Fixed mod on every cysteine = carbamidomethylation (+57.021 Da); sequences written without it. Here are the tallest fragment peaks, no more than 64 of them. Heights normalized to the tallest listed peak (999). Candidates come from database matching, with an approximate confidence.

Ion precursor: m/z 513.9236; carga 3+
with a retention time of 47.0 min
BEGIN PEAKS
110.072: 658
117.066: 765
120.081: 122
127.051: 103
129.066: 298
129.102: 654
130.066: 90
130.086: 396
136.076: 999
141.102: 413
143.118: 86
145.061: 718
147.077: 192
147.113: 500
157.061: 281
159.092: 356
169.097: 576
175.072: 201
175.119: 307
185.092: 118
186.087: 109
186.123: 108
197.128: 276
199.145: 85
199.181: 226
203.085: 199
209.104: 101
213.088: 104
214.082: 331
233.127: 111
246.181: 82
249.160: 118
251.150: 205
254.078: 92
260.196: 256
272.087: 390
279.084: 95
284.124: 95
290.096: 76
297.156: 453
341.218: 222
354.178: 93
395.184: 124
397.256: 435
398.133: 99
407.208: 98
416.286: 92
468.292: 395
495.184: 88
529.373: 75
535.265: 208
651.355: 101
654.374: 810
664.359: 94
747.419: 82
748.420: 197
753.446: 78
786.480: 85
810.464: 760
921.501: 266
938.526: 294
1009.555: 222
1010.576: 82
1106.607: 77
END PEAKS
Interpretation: GSSSDPAQGVWAHLK
Posterior probability: 99%
Close rivals: n/a
Mods: none | Elemental formula: C67H102N20O22 | Theoretical neutral mass: 1538.7478 Da | Precursor mass error: +0.8 ppm | Explained intensity: 71% | Bond coverage: 11 of 14 | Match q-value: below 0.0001 | Precursor neutral mass: 1538.749 Da | Stretches of unproven order: G1-S2, S3-D5
Annotation: imm. H = 110.07, a2 = 117.07, b2-18 = 127.05, y1-18 = 129.10, y1-17 = 130.09, int(PA-28) = 141.10, b2 = 145.06, int(SS-28) = 147.08, y1 = 147.11, int(SS-18) = 157.06, imm. W = 159.09, int(PA) = 169.10, int(SS) = 175.07, int(DP-28) = 185.09, int(QG) = 186.09, int(AH) = 209.10, int(DP) = 213.09, b3-18 = 214.08, int(HL) = 251.15, y2 = 260.20, int(SSD-18) = 272.09, int(DPA) = 284.12, int(SSD) = 290.10, int(PAQ) = 297.16, int(PAQG) = 354.18, int(WAH) = 395.18, y3 = 397.26, y4 = 468.29, y5 = 654.37, y6 = 753.45, y7 = 810.46, y8-17 = 921.50, y8 = 938.53, y9 = 1009.56, y10 = 1106.61

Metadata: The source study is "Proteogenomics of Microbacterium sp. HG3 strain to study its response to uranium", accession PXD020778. Source organism: Microbacterium sp. Conditions of this sample: strain: HG3. The digest was prepared with trypsin. MS/MS acquired on Q Exactive HF.